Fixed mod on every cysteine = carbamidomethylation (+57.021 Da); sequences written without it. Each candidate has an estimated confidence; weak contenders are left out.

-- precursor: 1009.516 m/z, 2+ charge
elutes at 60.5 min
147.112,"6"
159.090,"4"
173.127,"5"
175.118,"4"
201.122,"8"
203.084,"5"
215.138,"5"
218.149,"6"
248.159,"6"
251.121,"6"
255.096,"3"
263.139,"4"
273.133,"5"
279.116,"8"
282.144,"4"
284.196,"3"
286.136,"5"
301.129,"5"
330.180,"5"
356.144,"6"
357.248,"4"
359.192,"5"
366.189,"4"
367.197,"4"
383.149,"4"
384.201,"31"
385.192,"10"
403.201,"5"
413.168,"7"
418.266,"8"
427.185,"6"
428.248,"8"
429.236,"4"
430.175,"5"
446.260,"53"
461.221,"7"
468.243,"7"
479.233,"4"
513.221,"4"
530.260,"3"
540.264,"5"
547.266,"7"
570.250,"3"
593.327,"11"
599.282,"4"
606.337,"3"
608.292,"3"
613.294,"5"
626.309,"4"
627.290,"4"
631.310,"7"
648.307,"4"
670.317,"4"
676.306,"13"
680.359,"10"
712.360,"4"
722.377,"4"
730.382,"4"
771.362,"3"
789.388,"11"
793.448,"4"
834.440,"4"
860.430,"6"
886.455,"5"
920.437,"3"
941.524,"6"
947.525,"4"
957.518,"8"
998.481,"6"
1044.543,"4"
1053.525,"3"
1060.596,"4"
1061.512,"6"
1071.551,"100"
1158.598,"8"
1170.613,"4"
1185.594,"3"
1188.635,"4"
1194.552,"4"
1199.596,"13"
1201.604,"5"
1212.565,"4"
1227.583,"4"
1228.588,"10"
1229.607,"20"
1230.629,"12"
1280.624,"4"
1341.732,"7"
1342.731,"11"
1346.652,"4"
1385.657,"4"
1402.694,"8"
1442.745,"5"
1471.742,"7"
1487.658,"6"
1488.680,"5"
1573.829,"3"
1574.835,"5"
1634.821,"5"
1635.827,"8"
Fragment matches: 147.11 is y1 +K | 218.15 is y2 +A | 418.27 is y4 +SL | 957.52 is y9 | 1044.54 is y10 +S | 1158.60 is y11 +N | 1342.73 is y13 +IA | 1471.74 is y14 +E | 1634.82 is y15 +Y | 886.46 is y16 2+ +H | 384.20 is b3 +VFH | 547.27 is b4 +Y | 676.31 is b5 +E | 789.39 is b6 +I | 860.43 is b7 +A | 1061.51 is b9 +NS | 1487.66 is b13 | 201.12 is y2-NH3 | 366.19 is b3-H2O | 648.31 is a5 | 356.14 is internal PEE | 540.26 is internal PEEAI | 1635.83 is y15 iso1
Peptide: VFHYEIANSPEEAISLAK, probability 99%
Share of listed intensity explained: 25% | Bonds covered: 12 of 17 | From protein: 14-3-3 protein sigma (SFN, P31947) | Location: 178-195 | Protein's organism: Homo sapiens | Neutral mass: 2017.017 Da | Cleavage: one end was not made by the enzyme | Order taken from the database: V1-F2, P10-A13, S15-L16

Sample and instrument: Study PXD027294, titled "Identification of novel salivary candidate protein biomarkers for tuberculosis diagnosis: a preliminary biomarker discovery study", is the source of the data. Source species: Homo sapiens. Sample conditions: material: saliva. Digestion: trypsin. Note that the data were acquired on Q Exactive with HCD fragmentation.